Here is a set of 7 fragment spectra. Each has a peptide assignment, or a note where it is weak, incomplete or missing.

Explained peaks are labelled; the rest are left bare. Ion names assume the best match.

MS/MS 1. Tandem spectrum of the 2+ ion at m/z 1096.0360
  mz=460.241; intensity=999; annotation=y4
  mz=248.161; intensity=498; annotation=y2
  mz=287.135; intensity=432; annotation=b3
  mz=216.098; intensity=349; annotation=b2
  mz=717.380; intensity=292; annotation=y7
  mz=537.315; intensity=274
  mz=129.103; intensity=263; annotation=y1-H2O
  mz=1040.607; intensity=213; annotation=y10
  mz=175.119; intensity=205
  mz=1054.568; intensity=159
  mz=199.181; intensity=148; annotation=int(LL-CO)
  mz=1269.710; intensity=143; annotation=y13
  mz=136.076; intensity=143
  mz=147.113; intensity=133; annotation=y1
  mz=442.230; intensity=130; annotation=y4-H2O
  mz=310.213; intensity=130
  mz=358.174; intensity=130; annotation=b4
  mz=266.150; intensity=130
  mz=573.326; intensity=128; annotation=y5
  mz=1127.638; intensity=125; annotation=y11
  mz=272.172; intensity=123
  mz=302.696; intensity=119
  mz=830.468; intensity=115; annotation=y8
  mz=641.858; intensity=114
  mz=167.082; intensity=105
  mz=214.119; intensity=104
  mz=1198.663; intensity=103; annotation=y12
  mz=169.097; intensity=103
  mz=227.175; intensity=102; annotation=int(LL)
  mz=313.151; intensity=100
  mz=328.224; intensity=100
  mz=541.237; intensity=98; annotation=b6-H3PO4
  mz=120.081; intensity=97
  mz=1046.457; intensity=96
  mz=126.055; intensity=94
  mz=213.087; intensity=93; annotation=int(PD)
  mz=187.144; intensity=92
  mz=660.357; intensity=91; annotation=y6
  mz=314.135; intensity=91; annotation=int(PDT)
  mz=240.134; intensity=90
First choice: TNAANS[Phospho]PSVAASPLLGSLPDTK
P(correct): 0.90
Close rivals: TNAANSPS[Phospho]VAASPLLGSLPDTK, probability 0.10
The site of the modification is ambiguous.
Share of listed intensity explained: 66%
Order not shown by the fragments: T1-N2, N5-V9, P13-L14, P19-D20

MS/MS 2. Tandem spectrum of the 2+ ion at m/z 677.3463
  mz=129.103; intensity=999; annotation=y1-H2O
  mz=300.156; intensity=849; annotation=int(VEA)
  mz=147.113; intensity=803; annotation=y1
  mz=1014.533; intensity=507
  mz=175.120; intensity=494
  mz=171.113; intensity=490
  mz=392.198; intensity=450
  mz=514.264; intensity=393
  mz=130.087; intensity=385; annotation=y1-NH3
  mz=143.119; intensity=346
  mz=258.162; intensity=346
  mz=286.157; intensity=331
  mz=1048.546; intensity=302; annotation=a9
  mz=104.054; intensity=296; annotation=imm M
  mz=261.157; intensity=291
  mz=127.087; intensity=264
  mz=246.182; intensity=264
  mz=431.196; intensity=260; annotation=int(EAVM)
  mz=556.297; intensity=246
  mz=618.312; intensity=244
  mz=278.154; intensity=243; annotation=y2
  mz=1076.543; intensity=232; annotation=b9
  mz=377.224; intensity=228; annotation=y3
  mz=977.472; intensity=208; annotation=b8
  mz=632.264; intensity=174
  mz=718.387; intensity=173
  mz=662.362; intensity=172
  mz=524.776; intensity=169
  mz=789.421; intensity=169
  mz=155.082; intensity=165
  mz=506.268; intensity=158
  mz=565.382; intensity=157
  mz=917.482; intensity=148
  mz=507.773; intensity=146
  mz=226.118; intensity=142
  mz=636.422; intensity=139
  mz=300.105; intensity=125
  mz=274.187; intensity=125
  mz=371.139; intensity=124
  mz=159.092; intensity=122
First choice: KYDDRVEAVMK
P(correct): 0.90
Share of listed intensity explained: 40%
Order not shown by the fragments: K1-A8

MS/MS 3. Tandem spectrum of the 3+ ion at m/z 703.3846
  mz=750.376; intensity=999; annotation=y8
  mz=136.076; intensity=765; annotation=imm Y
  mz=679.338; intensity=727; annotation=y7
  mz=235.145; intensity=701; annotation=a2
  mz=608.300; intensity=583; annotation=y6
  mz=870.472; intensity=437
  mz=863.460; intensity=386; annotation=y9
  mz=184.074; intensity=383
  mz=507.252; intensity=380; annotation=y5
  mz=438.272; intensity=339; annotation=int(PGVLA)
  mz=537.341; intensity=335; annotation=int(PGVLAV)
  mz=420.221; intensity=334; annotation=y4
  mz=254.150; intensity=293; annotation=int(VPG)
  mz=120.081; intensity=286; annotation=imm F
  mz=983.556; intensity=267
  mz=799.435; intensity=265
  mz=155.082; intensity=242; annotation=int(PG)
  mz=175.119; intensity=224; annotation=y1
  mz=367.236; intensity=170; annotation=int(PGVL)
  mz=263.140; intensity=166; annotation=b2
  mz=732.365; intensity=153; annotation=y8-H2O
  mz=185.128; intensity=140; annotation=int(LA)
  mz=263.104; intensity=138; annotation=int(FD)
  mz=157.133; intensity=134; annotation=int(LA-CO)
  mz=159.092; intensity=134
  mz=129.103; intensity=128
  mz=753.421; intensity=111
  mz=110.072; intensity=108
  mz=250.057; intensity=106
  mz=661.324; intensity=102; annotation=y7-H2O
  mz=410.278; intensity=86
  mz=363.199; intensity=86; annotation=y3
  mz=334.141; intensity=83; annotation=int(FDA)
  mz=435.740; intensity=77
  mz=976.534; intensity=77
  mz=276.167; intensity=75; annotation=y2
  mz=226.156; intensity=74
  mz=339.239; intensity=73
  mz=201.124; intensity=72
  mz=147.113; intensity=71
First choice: YVPGVLAVFDALLAATSGSTR
P(correct): 0.99
Share of listed intensity explained: 76%
Order not shown by the fragments: Y1-V2, P3-L12

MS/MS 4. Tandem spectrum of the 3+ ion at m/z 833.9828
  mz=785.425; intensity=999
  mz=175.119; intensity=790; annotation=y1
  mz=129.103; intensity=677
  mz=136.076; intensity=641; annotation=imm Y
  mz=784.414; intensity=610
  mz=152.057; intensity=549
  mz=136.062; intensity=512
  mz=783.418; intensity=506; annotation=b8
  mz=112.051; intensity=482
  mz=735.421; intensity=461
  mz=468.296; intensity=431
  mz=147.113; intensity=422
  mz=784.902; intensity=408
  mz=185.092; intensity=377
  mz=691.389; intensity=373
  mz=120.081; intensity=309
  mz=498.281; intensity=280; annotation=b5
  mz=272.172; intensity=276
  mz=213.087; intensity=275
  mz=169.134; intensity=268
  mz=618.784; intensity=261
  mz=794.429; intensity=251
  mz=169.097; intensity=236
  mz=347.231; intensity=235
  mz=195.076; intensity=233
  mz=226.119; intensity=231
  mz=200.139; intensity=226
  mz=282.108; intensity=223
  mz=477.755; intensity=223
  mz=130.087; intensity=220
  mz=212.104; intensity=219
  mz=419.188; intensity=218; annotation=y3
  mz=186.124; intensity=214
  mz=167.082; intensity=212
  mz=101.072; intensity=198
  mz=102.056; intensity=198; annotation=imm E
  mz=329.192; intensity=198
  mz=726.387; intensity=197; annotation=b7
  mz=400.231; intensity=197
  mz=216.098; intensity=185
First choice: RGAVNIDGYDS[Phospho]DS[Phospho]DNDNLEDR
P(correct): 0.65
Close rivals: RGAVNIDGY[Phospho]DSDS[Phospho]DNDNLEDR, probability 0.15; RGAVNIDGY[Phospho]DS[Phospho]DSDNDNLEDR, probability 0.10
The site of the modification is ambiguous.

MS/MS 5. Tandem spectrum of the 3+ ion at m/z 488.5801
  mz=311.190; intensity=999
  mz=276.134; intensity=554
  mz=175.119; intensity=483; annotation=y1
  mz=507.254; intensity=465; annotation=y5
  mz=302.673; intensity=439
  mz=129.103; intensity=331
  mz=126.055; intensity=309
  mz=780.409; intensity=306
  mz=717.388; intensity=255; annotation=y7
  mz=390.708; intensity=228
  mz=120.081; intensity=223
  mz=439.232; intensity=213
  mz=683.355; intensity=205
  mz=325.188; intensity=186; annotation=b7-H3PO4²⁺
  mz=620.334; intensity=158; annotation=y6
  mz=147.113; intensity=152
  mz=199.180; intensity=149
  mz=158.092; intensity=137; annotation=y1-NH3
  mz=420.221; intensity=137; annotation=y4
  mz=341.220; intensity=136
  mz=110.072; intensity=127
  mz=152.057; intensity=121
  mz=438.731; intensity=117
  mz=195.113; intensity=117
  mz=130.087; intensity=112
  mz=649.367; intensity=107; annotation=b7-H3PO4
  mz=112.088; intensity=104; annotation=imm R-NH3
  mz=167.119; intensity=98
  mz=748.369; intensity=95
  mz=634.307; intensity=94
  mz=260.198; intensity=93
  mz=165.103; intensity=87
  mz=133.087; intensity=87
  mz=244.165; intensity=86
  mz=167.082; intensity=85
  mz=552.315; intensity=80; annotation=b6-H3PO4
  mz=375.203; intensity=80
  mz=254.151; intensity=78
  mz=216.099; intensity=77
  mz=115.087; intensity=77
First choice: KGTPVS[Phospho]PPLSSTGR
P(correct): 0.70
Close rivals: KGT[Phospho]PVSPPLSSTGR, probability 0.20
The site of the modification is ambiguous.

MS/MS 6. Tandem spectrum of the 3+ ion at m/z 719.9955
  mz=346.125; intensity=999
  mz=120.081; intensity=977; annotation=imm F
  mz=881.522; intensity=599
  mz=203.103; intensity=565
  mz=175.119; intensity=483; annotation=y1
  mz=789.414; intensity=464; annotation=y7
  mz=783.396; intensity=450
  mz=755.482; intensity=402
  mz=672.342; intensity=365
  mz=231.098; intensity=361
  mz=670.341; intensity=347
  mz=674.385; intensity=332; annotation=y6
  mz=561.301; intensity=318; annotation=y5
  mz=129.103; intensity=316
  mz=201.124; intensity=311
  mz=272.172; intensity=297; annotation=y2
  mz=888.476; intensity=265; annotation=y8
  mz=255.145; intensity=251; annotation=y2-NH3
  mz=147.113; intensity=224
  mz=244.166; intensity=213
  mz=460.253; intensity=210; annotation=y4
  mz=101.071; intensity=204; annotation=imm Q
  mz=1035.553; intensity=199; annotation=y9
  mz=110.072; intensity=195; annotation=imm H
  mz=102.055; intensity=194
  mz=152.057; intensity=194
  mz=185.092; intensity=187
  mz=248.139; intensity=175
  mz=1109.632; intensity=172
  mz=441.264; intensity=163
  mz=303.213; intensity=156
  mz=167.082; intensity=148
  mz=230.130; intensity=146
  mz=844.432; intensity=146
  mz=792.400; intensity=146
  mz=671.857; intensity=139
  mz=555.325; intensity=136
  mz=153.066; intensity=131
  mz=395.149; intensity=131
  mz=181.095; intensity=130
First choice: HAATTGTSS[Phospho]TQFVDLTSTPR
P(correct): 0.20
Close rivals: HAAT[Phospho]TGTSSTQFVDLTSTPR, probability 0.15; HAATTGTS[Phospho]STQFVDLTSTPR, probability 0.15; HAATT[Phospho]GTSSTQFVDLTSTPR, probability 0.15; another sequence or form, probability 0.35
The site of the modification is ambiguous.

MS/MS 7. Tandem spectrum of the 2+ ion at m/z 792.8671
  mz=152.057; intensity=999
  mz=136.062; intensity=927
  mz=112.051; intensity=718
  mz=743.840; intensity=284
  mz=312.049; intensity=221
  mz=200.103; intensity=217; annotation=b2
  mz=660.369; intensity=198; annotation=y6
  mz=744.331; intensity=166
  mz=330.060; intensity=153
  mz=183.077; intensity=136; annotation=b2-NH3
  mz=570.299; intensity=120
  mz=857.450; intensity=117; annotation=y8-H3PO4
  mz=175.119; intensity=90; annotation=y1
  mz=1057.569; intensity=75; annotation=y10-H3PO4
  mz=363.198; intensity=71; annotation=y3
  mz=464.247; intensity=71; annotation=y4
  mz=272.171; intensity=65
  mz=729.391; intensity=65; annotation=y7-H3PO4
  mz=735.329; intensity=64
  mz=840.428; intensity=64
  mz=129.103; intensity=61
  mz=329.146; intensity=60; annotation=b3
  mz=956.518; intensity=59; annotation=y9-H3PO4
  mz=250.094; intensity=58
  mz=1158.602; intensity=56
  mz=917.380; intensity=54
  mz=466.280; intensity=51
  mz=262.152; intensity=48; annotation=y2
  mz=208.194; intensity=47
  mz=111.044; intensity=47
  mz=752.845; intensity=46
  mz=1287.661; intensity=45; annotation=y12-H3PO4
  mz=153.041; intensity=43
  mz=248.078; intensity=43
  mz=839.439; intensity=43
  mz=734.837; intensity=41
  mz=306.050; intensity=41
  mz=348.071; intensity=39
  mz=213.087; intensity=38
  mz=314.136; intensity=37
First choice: AQETTVQS[Phospho]PVTTSR
P(correct): 0.99
Share of listed intensity explained: 22%
Order not shown by the fragments: A1-Q2, T4-S8, P9-V10

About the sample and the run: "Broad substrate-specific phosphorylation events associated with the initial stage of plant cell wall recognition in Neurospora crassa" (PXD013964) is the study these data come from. Sample: Neurospora crassa. Enzymatic digestion was performed using trypsin. What were the spectra measured on? Q Exactive.